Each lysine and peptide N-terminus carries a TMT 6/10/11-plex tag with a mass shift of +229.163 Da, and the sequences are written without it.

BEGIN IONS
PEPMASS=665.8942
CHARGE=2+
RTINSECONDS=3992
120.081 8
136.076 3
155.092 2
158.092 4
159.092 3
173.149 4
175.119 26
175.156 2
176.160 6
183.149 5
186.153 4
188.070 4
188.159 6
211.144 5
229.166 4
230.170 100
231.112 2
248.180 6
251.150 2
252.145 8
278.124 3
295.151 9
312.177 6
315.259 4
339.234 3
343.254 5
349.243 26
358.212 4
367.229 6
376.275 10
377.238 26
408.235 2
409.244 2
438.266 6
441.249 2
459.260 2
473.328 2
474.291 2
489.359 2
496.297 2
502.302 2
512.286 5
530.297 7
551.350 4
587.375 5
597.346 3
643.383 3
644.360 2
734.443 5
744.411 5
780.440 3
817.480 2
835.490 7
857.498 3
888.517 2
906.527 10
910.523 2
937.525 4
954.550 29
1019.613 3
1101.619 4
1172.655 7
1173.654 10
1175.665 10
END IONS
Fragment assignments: 175.12 [y1] | 312.18 [y2] | 496.30 [y4] | 597.35 [y5] | 744.41 [y6] | 857.50 [y7] | 954.55 [y8] | 377.24 [b1] | 474.29 [b2] | 587.38 [b3] | 734.44 [b4] | 835.49 [b5] | 906.53 [b6] | 1019.61 [b7] | 158.09 [y1-NH3] | 295.15 [y2-NH3] | 408.24 [y3-NH3] | 937.53 [y8-NH3] | 817.48 [b5-H2O] | 888.52 [b6-H2O] | 349.24 [a1] | 183.15 [int. PL-CO] | 211.14 [int. PL] | 251.15 [int. IH] | 358.21 [int. PLF] | 459.26 [int. PLFT] | 530.30 [int. PLFTA] | 643.38 [int. PLFTAI] | 120.08 [imm(F)] | 230.17 [cleaved tag]
Candidates, best first:
- FPLFTAIHR | 0.99
Modifications: only the fixed ones | Chemical formula: C62[13C]4H100N15[15N]O13 | Monoisotopic mass: 1329.7760 Da | Share of listed intensity explained: 68% | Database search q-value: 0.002 | Protein match: Glycerol-3-phosphate dehydrogenase [NAD(+)] (Gpdc2, A0A4Y1XUI4) | Protein positions: 322-330 | Neutral mass: 1329.774 Da | Residues the ladder does not order: none

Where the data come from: The sample was taken from Haliotis discus hannai. Conditions of this sample: run type: fraction series; material: cerebral ganglion; time of day: 00:00 (group D) and 12:00 (group L) mixed in TMT set. Digest: trypsin. Spectra were acquired by HCD fragmentation; the instrument was LTQ FT.